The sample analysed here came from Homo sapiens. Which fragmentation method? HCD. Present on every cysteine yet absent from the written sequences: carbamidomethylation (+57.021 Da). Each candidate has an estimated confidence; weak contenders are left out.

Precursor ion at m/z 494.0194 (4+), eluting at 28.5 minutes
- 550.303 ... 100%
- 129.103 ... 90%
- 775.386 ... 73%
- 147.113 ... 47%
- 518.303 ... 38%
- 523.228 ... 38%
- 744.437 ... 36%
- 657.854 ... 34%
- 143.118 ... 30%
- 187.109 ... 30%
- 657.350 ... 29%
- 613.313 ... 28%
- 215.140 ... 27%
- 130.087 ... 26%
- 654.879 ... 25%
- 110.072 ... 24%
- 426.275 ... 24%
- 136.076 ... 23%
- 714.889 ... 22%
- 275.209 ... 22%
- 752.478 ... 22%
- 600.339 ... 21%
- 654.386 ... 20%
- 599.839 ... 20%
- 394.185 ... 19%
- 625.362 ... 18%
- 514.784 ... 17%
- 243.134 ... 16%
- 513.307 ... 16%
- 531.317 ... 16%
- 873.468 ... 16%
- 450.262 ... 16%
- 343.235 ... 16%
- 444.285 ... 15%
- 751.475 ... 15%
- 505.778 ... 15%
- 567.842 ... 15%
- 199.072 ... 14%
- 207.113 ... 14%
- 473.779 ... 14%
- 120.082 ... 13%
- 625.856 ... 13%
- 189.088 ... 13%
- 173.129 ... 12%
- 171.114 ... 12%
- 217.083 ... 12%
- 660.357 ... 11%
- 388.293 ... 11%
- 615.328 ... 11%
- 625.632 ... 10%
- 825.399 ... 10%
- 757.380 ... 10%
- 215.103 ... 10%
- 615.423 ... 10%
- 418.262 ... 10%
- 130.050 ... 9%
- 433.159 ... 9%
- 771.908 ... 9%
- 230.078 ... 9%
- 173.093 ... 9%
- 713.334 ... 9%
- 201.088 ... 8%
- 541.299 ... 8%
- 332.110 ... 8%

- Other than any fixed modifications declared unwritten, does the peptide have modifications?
  Yes, it carries oxidation on M11.

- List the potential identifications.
  KTITSEDVAEM(ox)HNILKK (confidence 0.99)

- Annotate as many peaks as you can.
  y1 +K at 147.11 | y2 +K at 275.21 | y3 +L at 388.29 | y5 +NI at 615.42 | y6 +H at 752.48 | y7++ +M(ox) at 450.26 | y8++ +E at 514.78 | y9++ +A at 550.30 | y10++ +V at 599.84 | y11++ +D at 657.35 | b3 +KTI at 343.24 | b4 +T at 444.29 | b5 +S at 531.32 | b6 +E at 660.36 | b7 +D at 775.39 | y1-H2O at 129.10 | y1-NH3 at 130.09 | y7-CH4SO++ at 418.26 | y8-H2O++ at 505.78 | y9-CH4SO++ at 518.30 | y9-H2O++ at 541.30 | b4-H2O at 426.28 | b5-H2O at 513.31 | b7-H2O at 757.38 | int. VA-CO at 143.12 | int. VA at 171.11 | int. AE-CO at 173.09 | int. DV-CO at 187.11 | int. TS at 189.09 | int. SE-H2O at 199.07 | int. AE at 201.09 | int. DV at 215.10 | int. TI at 215.14 | int. SE at 217.08 | int. SED at 332.11 | int. TSED at 433.16 | imm(H) at 110.07 | y10++ 13C at 600.34 | y11++ 13C at 657.85